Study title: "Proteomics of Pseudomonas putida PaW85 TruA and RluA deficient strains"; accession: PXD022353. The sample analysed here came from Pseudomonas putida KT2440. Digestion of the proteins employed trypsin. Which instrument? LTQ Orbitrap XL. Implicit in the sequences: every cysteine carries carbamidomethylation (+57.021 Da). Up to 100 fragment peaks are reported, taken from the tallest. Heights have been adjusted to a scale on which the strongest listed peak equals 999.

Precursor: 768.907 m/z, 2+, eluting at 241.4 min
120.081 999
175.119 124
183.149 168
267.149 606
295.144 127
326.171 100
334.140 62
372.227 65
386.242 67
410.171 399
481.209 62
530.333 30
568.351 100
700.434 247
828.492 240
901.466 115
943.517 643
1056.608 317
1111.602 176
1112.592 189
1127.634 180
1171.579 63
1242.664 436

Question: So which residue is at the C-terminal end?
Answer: Arginine, R.

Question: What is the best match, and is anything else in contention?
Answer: FFDALDQGLELLR
How sure: 0.99

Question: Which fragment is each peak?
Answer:
  175.119 y1 +R
  530.333 y4 +ELL
  700.434 y6 +GL
  828.492 y7 +Q
  943.517 y8 +D
  1056.608 y9 +L
  1127.634 y10 +A
  1242.664 y11 +D
  295.144 b2 +FF
  410.171 b3 +D
  481.209 b4 +A
  267.149 a2
  334.140 internal FDA
  120.081 F immonium

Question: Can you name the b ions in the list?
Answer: b2, b3 and b4.